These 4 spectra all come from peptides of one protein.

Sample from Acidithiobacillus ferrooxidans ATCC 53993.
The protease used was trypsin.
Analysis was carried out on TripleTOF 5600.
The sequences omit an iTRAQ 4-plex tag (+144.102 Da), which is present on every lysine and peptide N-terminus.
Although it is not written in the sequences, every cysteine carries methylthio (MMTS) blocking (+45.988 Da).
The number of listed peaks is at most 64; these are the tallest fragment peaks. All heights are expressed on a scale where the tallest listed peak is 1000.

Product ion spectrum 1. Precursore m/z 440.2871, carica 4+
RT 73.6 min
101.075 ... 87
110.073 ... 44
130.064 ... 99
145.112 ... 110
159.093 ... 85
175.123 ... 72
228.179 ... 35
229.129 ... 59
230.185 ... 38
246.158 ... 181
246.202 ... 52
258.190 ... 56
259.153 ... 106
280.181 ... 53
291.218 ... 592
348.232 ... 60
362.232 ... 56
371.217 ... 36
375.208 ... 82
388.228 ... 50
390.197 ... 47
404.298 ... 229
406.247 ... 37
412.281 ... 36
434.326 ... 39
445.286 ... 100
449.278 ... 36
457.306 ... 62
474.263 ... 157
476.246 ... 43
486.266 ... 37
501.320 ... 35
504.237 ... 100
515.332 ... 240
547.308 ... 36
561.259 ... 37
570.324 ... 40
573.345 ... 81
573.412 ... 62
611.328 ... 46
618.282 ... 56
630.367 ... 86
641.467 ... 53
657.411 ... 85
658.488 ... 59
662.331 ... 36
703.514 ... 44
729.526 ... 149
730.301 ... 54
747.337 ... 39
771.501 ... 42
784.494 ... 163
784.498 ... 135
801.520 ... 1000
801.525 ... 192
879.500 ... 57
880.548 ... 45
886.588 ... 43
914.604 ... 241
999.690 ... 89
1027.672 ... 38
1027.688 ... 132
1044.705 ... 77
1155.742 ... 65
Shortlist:
1. KRLDILQAQIK - 0.99
Assigned peaks: 291.218 (y1+), 404.298 (y2+), 573.412 (b2+), 801.520 (b4+), 914.604 (b5+), 1027.688 (b6+), 1155.742 (b7+), 515.332 (y3-NH3+), 784.494 (b4-NH3+), 658.488 (a3+), 999.690 (a6+)

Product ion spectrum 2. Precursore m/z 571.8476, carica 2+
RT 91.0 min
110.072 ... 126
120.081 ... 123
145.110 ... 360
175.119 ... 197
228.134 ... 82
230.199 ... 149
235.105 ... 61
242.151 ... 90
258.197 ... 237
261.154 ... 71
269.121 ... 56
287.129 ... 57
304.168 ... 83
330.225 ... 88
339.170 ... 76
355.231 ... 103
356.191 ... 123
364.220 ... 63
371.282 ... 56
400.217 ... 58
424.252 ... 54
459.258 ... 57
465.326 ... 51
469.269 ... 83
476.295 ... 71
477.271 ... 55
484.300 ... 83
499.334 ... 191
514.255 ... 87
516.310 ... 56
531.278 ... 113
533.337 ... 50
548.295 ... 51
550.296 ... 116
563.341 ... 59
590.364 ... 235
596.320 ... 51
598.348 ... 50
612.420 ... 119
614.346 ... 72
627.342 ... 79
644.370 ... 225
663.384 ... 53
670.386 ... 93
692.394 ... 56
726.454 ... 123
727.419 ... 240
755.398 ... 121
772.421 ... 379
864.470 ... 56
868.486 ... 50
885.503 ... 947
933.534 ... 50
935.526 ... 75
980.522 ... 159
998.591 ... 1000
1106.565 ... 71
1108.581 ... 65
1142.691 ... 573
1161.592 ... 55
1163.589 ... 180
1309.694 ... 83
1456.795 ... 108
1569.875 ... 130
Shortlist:
1. IIQLNIER - 0.99
Assigned peaks: 175.119 (y1+), 531.278 (y4+), 644.370 (y5+), 772.421 (y6+), 885.503 (y7+), 258.197 (b1+), 371.282 (b2+), 499.334 (b3+), 612.420 (b4+), 726.454 (b5+), 287.129 (y2-NH3+), 400.217 (y3-NH3+), 514.255 (y4-NH3+), 627.342 (y5-NH3+), 755.398 (y6-NH3+), 868.486 (y7-NH3+), 230.199 (a1+), 563.341 (precursor-NH3++), 1142.691 (precursor+), 355.231 (int IQL), 356.191 (int QLN), 145.110 (cleaved tag)

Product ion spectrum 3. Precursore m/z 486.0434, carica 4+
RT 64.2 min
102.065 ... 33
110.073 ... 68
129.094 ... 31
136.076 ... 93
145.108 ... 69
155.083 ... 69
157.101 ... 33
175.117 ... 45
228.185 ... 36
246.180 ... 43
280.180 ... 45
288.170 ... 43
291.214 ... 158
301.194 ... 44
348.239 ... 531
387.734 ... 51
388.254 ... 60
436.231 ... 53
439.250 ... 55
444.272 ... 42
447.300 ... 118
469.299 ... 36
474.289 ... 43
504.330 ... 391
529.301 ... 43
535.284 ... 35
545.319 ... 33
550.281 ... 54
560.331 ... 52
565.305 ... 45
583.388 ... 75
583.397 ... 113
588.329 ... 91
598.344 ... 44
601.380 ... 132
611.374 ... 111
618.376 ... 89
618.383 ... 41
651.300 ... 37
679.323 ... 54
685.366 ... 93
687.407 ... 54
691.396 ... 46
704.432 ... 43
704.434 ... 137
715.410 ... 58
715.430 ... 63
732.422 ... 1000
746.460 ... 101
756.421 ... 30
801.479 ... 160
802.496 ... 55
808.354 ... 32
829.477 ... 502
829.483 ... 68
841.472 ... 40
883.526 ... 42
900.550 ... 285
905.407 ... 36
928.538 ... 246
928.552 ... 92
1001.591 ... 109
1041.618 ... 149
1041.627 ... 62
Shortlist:
1. SKNNPVLIGEPGVGK - 0.99
Assigned peaks: 291.214 (y1+), 348.239 (y2+), 447.300 (y3+), 601.380 (y5+), 301.194 (y5++), 504.330 (b2+), 618.383 (b3+), 732.422 (b4+), 829.477 (b5+), 928.552 (b6+), 1041.627 (b7+), 715.410 (b4-NH3+), 704.432 (a4+), 801.479 (a5+), 900.550 (a6+), 155.083 (int PG), 598.344 (int KNNP), 145.108 (cleaved tag)

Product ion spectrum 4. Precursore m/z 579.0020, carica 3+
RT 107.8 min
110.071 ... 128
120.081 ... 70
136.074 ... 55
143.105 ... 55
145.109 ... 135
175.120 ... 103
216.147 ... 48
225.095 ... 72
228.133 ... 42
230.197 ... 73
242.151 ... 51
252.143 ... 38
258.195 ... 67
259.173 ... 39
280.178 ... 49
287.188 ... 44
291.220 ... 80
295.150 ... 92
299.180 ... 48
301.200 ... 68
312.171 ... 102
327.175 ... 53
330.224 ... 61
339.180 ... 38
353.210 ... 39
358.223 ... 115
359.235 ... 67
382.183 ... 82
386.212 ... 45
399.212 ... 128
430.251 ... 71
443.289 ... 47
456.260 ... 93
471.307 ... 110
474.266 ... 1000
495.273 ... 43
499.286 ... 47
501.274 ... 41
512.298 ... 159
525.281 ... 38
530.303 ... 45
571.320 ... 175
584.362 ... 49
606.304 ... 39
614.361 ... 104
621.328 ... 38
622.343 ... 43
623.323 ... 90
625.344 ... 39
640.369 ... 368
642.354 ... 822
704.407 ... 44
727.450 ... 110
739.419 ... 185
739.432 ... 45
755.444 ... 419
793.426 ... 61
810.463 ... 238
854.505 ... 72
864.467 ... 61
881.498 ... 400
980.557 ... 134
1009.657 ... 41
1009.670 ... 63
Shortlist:
1. ITDPALVAAVQLSHR - 0.99
Assigned peaks: 175.120 (y1+), 399.212 (y3+), 512.298 (y4+), 739.419 (y6+), 810.463 (y7+), 881.498 (y8+), 980.557 (y9+), 258.195 (b1+), 359.235 (b2+), 474.266 (b3+), 571.320 (b4+), 642.354 (b5+), 755.444 (b6+), 854.505 (b7+), 295.150 (y2-NH3+), 382.183 (y3-NH3+), 495.273 (y4-NH3+), 622.343 (y5-H2O+), 623.323 (y5-NH3+), 312.171 (y5-NH3++), 793.426 (y7-NH3+), 864.467 (y8-NH3+), 456.260 (b3-H2O+), 230.197 (a1+), 614.361 (a5+), 727.450 (a6+), 228.133 (int VQ), 242.151 (int QL), 110.071 (immonium H), 145.109 (cleaved tag)

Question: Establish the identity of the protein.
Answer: Chaperone protein ClpB (clpB, A0A2W1KKW6).

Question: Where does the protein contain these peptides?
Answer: SKNNPVLIGEPGVGK (198-212), ITDPALVAAVQLSHR (365-379), IIQLNIER (419-426), KRLDILQAQIK (439-449).

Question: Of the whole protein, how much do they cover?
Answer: 49 of its 866 residues (6%).